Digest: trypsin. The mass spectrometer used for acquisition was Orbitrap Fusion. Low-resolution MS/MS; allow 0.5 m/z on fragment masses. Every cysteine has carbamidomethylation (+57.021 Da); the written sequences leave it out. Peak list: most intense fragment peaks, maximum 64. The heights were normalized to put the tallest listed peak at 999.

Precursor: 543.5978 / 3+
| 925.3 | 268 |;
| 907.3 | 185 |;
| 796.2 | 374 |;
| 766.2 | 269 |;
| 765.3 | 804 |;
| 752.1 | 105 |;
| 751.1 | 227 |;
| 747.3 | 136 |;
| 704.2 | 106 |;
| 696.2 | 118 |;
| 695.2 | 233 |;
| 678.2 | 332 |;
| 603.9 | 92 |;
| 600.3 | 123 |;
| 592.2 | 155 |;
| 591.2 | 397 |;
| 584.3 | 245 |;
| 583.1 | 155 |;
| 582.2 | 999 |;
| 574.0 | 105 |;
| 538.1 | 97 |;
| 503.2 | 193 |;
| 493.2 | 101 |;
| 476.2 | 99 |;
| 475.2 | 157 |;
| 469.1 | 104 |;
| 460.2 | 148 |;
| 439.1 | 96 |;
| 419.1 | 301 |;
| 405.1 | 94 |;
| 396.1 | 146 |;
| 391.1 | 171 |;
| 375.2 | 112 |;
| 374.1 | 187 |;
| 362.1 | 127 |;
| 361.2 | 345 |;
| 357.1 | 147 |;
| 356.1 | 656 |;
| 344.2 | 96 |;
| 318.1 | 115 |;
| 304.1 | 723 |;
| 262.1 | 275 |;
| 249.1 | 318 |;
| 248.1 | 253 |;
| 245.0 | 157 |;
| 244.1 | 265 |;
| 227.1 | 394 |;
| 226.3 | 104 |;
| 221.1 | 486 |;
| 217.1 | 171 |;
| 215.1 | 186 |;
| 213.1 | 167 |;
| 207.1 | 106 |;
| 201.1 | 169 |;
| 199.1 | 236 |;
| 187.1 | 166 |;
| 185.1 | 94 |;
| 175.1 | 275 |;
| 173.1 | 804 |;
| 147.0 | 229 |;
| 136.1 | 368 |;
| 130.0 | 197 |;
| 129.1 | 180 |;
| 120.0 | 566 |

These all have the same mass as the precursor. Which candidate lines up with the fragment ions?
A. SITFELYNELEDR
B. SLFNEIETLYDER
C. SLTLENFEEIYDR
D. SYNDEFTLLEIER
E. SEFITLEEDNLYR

It's B: SLFNEIETLYDER. The b and y ion matches total 4 for A, 11 for B, 4 for C, 2 for D and 4 for E.

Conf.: 99%
Marked peaks:
y1: 175.1
y2: 304.1
y3: 419.1
y4: 582.2
y5: 695.2
y6: 796.2
y7: 925.3
y9^2: 584.3
b2: 201.1
b5: 591.2
b6: 704.2
y5-NH3: 678.2
a2: 173.1
Imm-F: 120.0
Imm-Y: 136.1
y4+i: 583.1
b5+i: 592.2
y5+i: 696.2